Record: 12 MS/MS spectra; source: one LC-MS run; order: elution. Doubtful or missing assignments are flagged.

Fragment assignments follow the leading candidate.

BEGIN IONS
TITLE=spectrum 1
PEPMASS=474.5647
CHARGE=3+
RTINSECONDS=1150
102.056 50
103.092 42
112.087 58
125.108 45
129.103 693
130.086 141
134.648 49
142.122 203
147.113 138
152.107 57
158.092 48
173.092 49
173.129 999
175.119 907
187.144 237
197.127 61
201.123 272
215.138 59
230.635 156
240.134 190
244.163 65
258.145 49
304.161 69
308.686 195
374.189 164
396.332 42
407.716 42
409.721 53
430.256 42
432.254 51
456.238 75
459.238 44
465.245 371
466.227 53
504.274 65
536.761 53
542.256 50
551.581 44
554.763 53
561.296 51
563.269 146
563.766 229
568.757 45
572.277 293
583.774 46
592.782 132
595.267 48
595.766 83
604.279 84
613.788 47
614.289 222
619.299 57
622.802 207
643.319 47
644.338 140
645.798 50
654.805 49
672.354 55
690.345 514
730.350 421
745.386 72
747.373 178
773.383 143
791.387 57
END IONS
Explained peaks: {"y1 +R": 175.119, "y3 2+ +RR": 244.163, "y4 2+ +E": 308.686, "y8 2+": 568.757, "y9 2+ +A": 604.279, "y10 2+ +T": 654.805, "b2 +LT": 215.138, "y1-NH3": 158.092, "y8-CH4SO 2+": 536.761, "y9-CH4SO 2+": 572.277, "y9-H2O 2+": 595.267, "y9-NH3 2+": 595.766, "y10-CH4SO 2+": 622.802, "y10-H2O 2+": 645.798, "b2-H2O": 197.127, "a2": 187.144, "imm(E)": 102.056, "imm(R-NH3)": 112.087}
Peptide candidates:
#1 LTAEEM[Oxidation]DERRR 99%
Backbone bonds with an ion: 6 of 10; Organism: Homo sapiens; Order taken from the database: E4-D7

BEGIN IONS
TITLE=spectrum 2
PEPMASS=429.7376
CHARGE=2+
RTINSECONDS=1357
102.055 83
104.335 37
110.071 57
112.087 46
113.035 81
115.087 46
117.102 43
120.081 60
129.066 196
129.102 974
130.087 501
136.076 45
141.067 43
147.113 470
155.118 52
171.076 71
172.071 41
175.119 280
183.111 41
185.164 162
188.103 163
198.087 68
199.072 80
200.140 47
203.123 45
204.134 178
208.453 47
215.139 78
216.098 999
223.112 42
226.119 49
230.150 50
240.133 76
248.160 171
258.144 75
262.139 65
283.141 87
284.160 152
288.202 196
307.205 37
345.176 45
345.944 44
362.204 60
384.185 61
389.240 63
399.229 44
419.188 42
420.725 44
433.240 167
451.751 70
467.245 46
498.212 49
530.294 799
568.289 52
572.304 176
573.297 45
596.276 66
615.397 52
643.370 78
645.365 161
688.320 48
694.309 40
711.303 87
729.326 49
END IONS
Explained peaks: {"y1 +K": 147.113, "y2 +T": 248.160, "y3 +N": 362.204, "y4 +A": 433.240, "y5 +P": 530.294, "b2 +TN": 216.098, "y1-H2O": 129.102, "y1-NH3": 130.087, "y2-H2O": 230.150, "y3-NH3": 345.176, "b2-H2O": 198.087, "b2-NH3": 199.072, "a2": 188.103, "internal PAN": 283.141, "internal PANT": 384.185}
Peptide candidates:
#1 TNIPANTK 99%
Backbone bonds with an ion: 6 of 7; Organism: Homo sapiens; Order taken from the database: T1-N2

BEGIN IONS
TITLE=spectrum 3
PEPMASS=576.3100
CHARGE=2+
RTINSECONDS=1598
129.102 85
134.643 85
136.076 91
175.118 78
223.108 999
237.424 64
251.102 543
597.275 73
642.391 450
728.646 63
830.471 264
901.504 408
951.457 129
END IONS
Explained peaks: {"y5": 642.391, "y7 +ST": 830.471, "y8 +A": 901.504, "b2 +SY": 251.102, "y1-H2O": 129.102, "a2": 223.108, "imm(Y)": 136.076}
Peptide candidates:
#1 SYASTPELRK 90%
Backbone bonds with an ion: 3 of 9; Order taken from the database: S1-Y2, S4-T5, P6-K10

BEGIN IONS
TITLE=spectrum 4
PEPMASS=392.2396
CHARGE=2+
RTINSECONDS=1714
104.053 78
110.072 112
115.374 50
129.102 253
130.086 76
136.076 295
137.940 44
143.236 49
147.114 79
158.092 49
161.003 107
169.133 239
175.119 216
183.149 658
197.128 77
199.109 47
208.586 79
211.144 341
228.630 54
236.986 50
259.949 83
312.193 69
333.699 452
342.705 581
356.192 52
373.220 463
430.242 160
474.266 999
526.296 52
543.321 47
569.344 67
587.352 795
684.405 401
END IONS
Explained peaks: {"y1 +R": 175.119, "y3 +PT": 373.220, "y4 +T": 474.266, "y5 +L": 587.352, "y6 +P": 684.405, "y6 2+": 342.705, "b2 +VP": 197.128, "y1-NH3": 158.092, "y3-NH3": 356.192, "y4-H2O 2+": 228.630, "y5-H2O": 569.344, "y6-H2O 2+": 333.699, "a2": 169.133, "internal PL-CO": 183.149, "internal TP": 199.109, "internal PL": 211.144, "internal PLT": 312.193}
Peptide candidates:
#1 VPLTPTR 99%
Backbone bonds with an ion: 5 of 6; Organism: Homo sapiens; Order taken from the database: P5-T6

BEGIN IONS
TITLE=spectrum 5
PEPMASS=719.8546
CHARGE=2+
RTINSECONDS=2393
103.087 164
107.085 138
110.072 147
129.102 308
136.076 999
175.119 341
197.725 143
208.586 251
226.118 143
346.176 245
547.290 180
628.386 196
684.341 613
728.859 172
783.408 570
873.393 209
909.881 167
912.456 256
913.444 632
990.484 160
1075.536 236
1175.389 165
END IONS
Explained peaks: {"y1 +R": 175.119, "y5": 547.290, "y6 +H": 684.341, "y7 +V": 783.408, "y8 +E": 912.456, "y9 +Y": 1075.536, "b3-H2O": 346.176, "imm(H)": 110.072, "imm(Y)": 136.076}
Peptide candidates:
#1 YSLYEVHVSGER 99%
Backbone bonds with an ion: 6 of 11; Organism: Homo sapiens; Order taken from the database: Y1-L3, V8-E11

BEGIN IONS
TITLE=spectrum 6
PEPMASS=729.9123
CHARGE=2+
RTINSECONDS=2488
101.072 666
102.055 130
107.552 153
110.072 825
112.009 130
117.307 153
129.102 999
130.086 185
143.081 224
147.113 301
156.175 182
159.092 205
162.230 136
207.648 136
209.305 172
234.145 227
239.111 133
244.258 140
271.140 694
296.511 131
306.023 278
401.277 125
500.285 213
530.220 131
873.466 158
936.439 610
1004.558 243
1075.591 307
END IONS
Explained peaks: {"y1 +K": 147.113, "y2 +S": 234.145, "y9": 1004.558, "y10 +A": 1075.591, "b2 +AA": 143.081, "b3 +Q": 271.140, "y1-H2O": 129.102, "y1-NH3": 130.086, "imm(Q)": 101.072, "imm(E)": 102.055}
Peptide candidates:
#1 AAQLATEIADIKSK 90%
Backbone bonds with an ion: 6 of 13; Organism: Homo sapiens; Order taken from the database: T6-K12

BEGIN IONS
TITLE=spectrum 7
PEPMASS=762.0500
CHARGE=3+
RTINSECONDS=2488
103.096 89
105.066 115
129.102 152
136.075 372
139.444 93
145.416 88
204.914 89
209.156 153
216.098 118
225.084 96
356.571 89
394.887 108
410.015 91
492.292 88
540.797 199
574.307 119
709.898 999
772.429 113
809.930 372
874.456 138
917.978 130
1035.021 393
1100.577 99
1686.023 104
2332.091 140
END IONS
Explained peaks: {"y11 2+": 540.797, "y14 2+ +PQL": 709.898, "y16 2+ +AE": 809.930, "y17 2+ +E": 874.456, "y18 2+ +S": 917.978, "y20 2+ +SF": 1035.021, "b2 +SQ": 216.098}
Peptide candidates:
#1 SQSFSEAEPQLPPAPVRGGSSR 90%
Backbone bonds with an ion: 6 of 21; Organism: Homo sapiens; Order taken from the database: S1-Q2, S3-F4, A7-E8, P9-L11, P12-R22

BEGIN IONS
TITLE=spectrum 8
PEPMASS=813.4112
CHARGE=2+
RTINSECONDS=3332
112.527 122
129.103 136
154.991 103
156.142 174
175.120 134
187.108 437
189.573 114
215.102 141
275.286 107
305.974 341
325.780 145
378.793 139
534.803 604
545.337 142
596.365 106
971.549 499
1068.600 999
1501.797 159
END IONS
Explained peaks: {"y1 +R": 175.120, "y5": 545.337, "y9": 971.549, "y10 +P": 1068.600, "y10 2+": 534.803, "b2 +DV": 215.102, "a2": 187.108}
Peptide candidates:
#1 DVNDNPPTLDVASLR 90%
Backbone bonds with an ion: 5 of 14; Organism: Homo sapiens; Order taken from the database: D1-V2, N3-N5, P7-D10, V11-L14

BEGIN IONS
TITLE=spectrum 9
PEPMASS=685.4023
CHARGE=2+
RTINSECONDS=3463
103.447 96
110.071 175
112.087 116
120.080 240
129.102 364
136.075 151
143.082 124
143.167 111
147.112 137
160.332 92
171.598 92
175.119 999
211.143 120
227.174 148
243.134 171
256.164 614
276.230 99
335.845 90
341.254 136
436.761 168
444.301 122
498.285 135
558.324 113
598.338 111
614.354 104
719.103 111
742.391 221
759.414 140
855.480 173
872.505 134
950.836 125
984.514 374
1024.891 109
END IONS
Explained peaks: {"y1 +R": 175.119, "y3 +LR": 444.301, "y5 +WE": 759.414, "y6 +L": 872.505, "y6 2+": 436.761, "y9 2+ +LLE": 614.354, "b2 +AA": 143.082, "b3 +L": 256.164, "b5 +LE": 498.285, "b10 2+": 598.338, "y5-NH3": 742.391, "y6-NH3": 855.480, "y7-NH3": 984.514, "internal LL": 227.174, "internal LE": 243.134, "imm(R-NH3)": 112.087}
Peptide candidates:
#1 AALLELWELRR 99%
Backbone bonds with an ion: 6 of 10; Organism: Homo sapiens; Order taken from the database: L4-E5, W7-E8, L9-R10

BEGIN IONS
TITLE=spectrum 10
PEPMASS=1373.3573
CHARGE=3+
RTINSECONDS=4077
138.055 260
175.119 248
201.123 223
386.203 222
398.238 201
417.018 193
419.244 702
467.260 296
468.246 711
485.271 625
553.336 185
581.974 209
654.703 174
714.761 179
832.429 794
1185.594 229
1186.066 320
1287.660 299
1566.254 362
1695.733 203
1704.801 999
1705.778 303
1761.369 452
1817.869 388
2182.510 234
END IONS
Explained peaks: {"y1 +R": 175.119, "y3 +MI": 419.244, "y7": 832.429, "y11": 1287.660, "b2 +SL": 201.123, "b4 +AN": 386.203, "b5 +V": 485.271, "b5-H2O": 467.260, "b5-NH3": 468.246, "internal LANV": 398.238}
Peptide candidates:
#1 SLANVILGGYGTTSTAGGKPMEISGTHTEINLDNAIDMIR 60%

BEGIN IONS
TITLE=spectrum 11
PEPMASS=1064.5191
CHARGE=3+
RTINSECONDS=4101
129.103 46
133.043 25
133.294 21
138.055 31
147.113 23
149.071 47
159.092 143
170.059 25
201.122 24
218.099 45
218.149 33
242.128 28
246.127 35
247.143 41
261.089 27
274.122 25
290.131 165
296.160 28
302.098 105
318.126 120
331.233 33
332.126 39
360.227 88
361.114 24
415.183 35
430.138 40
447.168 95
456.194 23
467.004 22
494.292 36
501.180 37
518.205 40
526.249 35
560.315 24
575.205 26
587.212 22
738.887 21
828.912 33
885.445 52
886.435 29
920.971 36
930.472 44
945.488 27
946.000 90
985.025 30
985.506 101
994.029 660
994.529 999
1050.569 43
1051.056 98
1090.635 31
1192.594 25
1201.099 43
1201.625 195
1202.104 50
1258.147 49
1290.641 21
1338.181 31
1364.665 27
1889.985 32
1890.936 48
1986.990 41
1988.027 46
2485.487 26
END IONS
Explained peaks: {"y1 +K": 147.113, "y2 +A": 218.149, "y3 +L": 331.233, "y4 +Y": 494.292, "y10": 1090.635, "y17": 1889.985, "y17 2+": 945.488, "y18 2+ +P": 994.029, "y19 2+ +L": 1050.569, "y22 2+ +GED": 1201.099, "b2 +WM": 318.126, "b3 +E": 447.168, "b4 +A": 518.205, "y1-H2O": 129.103, "y2-NH3": 201.122, "y18-H2O 2+": 985.025, "y18-NH3 2+": 985.506, "y22-NH3 2+": 1192.594, "y25-NH3 2+": 1364.665, "a2": 290.131, "internal PPT": 296.160, "internal GED": 302.098, "internal MEA": 332.126, "internal EAC[Carbamidomethyl]": 361.114, "internal LGED": 415.183, "internal PPTTE": 526.249, "imm(C(cam))": 133.043, "imm(W)": 159.092, "y18 2+ isotope": 994.529}
Peptide candidates:
#1 WMEAC[Carbamidomethyl]LGEDLPPTTELEEGLRNGVYLAK 90%
Backbone bonds with an ion: 12 of 27; Organism: Homo sapiens; Order taken from the database: W1-M2, C5-L6, G7-D9, P12-E18, G19-V24

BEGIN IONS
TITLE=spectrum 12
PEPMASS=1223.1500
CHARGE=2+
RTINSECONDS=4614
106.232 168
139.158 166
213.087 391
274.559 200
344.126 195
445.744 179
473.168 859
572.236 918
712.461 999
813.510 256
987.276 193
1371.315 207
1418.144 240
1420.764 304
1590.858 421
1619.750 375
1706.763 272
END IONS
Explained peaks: {"y6": 712.461, "y7 +T": 813.510, "y13": 1420.764, "y15 +GL": 1590.858, "internal PDM": 344.126, "internal PDME": 473.168, "internal PDMEV": 572.236}
Peptide candidates:
#1 ALPDMEVVGLNFSSATTPELLLK 60%

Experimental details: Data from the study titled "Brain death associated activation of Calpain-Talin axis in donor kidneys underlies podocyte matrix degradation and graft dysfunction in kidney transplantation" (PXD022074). Sampled organism(s): Homo sapiens. Experimental condition: run type: fraction series; material: kidney cortex biopsy, pooled; fraction: gel slice 05. Digestion protease: trypsin. Instrument of acquisition: Q Exactive HF.